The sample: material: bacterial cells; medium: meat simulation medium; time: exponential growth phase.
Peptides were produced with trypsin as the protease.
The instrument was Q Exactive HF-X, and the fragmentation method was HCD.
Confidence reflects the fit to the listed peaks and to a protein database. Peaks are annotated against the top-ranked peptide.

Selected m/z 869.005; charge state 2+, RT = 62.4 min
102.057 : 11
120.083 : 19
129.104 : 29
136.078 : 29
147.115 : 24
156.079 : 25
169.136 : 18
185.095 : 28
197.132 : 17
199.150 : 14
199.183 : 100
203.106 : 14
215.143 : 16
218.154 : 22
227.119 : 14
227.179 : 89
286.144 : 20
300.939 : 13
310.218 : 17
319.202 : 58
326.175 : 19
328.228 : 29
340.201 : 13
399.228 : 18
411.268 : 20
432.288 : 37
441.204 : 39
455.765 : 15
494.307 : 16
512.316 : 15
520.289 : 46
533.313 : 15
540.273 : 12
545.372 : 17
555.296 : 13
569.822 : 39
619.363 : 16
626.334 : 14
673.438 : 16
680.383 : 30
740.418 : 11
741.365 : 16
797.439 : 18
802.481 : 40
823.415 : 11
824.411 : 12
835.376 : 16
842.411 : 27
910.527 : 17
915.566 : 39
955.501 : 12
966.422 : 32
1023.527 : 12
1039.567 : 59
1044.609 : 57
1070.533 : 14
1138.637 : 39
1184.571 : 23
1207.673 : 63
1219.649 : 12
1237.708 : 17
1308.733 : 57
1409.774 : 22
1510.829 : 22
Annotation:
147.115: y1 +K
218.154: y2 +A
319.202: y3 +T
432.288: y4 +L
545.372: y5 +I
673.438: y6 +Q
802.481: y7 +E
915.566: y8 +I
1044.609: y9 +E
1207.673: y10 +Y
1308.733: y11 +T
1409.774: y12 +T
1510.829: y13 +T
227.179: b2 +LL
328.228: b3 +T
129.104: y1-H2O
310.218: b3-H2O
411.268: b4-H2O
512.316: b5-H2O
199.183: a2
185.095: int. TT-H2O
197.132: int. LT-H2O
203.106: int. TT
215.143: int. LT
102.057: immonium E
136.078: immonium Y
Top candidate: LLTTTYEIEQILTAK
Probability: 0.90
Could also be: nothing close
Modifications: none
Chemical formula: C79H133N17O26
Intensity explained: 53%
Backbone bonds with an ion: 13 of 14
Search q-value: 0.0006
Neutral mass: 1735.995 Da